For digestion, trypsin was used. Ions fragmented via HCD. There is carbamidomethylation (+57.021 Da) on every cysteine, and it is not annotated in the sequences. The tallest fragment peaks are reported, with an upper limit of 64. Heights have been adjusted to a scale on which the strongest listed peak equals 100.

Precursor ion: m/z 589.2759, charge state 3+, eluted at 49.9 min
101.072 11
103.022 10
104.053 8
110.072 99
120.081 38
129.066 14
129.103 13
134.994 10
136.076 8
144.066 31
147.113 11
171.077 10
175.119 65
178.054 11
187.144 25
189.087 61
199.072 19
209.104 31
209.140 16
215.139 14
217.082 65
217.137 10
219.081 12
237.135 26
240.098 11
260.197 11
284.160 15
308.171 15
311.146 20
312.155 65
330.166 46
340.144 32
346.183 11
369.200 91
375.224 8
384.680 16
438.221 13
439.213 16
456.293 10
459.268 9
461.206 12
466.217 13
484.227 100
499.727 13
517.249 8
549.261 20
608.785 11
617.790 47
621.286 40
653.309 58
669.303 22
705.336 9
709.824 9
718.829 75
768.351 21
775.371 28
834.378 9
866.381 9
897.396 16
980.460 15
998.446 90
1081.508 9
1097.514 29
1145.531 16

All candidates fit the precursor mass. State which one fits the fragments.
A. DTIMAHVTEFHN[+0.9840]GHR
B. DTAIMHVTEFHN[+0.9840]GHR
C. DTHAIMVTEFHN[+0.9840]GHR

A (DTIMAHVTEFHN[+0.9840]GHR).

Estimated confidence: high
What each peak is: 104.053 imm M, 110.072 imm H, 120.081 imm F, 175.119 y1, 187.144 int TI-CO, 189.087 a2, 199.072 b2-H2O, 209.104 int AH, 209.140 int HV-CO, 215.139 int TI, 217.082 b2, 237.135 int HV, 308.171 int AHV, 311.146 y5^2+, 312.155 b3-H2O, 330.166 b3, 340.144 int MAH, 346.183 int TIM, 369.200 y3, 384.680 y6^2+, 439.213 int MAHV, 461.206 b4, 466.217 y4-H2O, 484.227 y4, 517.249 y13^3+, 549.261 y9^2+, 608.785 y10-H2O^2+, 617.790 y10^2+, 621.286 y5, 653.309 y11^2+, 669.303 b6, 709.824 y12-H2O^2+, 718.829 y12^2+, 768.351 y6, 775.371 y13^2+, 897.396 y7, 980.460 b9-H2O, 1097.514 y9, 1145.531 b10